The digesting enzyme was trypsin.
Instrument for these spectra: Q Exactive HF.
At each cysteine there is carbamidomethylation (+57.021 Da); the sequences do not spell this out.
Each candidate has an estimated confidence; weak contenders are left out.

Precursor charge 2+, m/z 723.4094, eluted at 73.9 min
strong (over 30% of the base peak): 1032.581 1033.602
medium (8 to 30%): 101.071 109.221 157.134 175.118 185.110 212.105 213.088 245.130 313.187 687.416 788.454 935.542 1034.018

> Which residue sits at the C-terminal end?
R, that is, arginine.

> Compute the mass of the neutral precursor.
1444.804 Da, calculated as (m/z − 1.00728) × 2.

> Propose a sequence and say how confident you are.
  ALQTPFTSLQLAR [0.99]

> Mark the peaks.
1032.581 -> y9; 157.134 -> a2; 101.071 -> imm. Q; 788.454 -> y7; 175.118 -> y1; 687.416 -> y6; 935.542 -> y8; 245.130 -> int PF; 313.187 -> b3

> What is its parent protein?
Glycosyl hydrolase-related protein (SPD_1971, A0A0H2ZNP7, Streptococcus pneumoniae), residues 782 to 794.

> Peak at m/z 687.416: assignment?
The peak at m/z 687.416 is y6: the last 6 residues (SLQLAR), charge 1+.

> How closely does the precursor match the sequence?
Theoretical m/z = 723.4092, thus error = +0.3 ppm.

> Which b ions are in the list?
b3.